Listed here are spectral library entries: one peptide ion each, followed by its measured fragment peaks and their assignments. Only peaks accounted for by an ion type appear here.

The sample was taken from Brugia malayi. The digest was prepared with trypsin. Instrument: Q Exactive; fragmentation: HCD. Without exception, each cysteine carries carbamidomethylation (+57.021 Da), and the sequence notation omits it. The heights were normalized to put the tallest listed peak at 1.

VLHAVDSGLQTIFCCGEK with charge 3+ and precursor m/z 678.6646
101.071	0.26 = immonium Q
102.055	0.10 = immonium E
110.071	1.00 = immonium H
120.080	0.82 = immonium F
129.102	0.44 = y1-H2O
130.086	0.21 = y1-NH3
133.042	0.19 = immonium C(cam)
143.117	0.12 = AV-CO internal
147.112	0.24 = y1
171.112	0.09 = AV internal
181.107	0.10 = HA-CO internal
185.164	0.08 = a2
187.143	0.27 = TI-CO internal
209.102	0.29 = HA internal
215.138	0.11 = TI internal
218.058	0.10 = CG internal
242.148	0.08 = LQ internal
251.148	0.12 = LH internal
258.143	0.12 = y2-H2O
308.104	0.11 = FC internal
322.185	0.12 = LHA internal
332.206	0.10 = b3-H2O
333.174	0.18 = y3
347.100	0.17 = CGE internal
350.216	0.54 = b3
378.087	0.11 = CCG internal
421.253	0.34 = b4
423.196	0.14 = HAVD internal
493.205	0.31 = y4
520.321	0.19 = b5
552.293	0.12 = b11-H2O²⁺
552.793	0.15 = b11-H2O²⁺+i
561.297	0.12 = b11²⁺
635.348	0.11 = b6
653.234	0.32 = y5
672.655	0.11 = p-H2O³⁺
761.389	0.21 = b8-H2O
779.400	0.44 = b8
800.301	0.95 = y6
892.483	0.27 = b9
913.385	0.23 = y7
1014.432	0.27 = y8
1103.579	0.09 = b11-H2O
Est. probability: 0.99

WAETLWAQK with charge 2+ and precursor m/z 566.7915
101.071	0.07 = immonium Q
102.055	0.05 = immonium E
129.102	0.20 = y1-H2O
130.086	0.12 = y1-NH3
147.113	0.18 = y1
159.091	1.00 = immonium W
230.129	0.20 = a2
257.160	0.09 = y2-H2O
258.123	0.16 = b2
258.144	0.17 = y2-NH3
275.171	0.06 = y2
284.124	0.08 = AET-H2O internal
302.134	0.06 = AET internal
346.208	0.15 = y3
387.165	0.03 = b3
532.287	0.12 = y4
558.279	0.06 = p-NH3²⁺
645.371	0.05 = y5
746.418	0.09 = y6
857.452	0.03 = y7-H2O
875.461	0.19 = y7
946.498	0.14 = y8
Est. probability: 0.99

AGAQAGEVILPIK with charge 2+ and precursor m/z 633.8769
101.071	0.51 = a2
102.055	0.20 = immonium E
129.066	0.59 = b2
129.102	0.10 = y1-H2O
130.086	0.19 = y1-NH3
147.113	0.49 = y1
172.108	0.09 = a3
183.149	0.41 = LP-CO internal
187.071	0.12 = GE internal
200.103	0.66 = b3
211.144	0.20 = LP internal
229.118	0.07 = EV internal
257.125	0.06 = GAQ internal
258.108	0.26 = AGE internal
260.197	0.21 = y2
286.139	0.26 = GEV internal
311.135	0.08 = b4-NH3
328.161	0.09 = b4
357.177	0.08 = AGEV internal
357.249	1.00 = y3
399.198	0.07 = b5
399.224	0.07 = GEVI internal
470.333	0.22 = y4
682.485	0.08 = y6
868.549	0.51 = y8
939.591	0.47 = y9
Est. probability: 0.99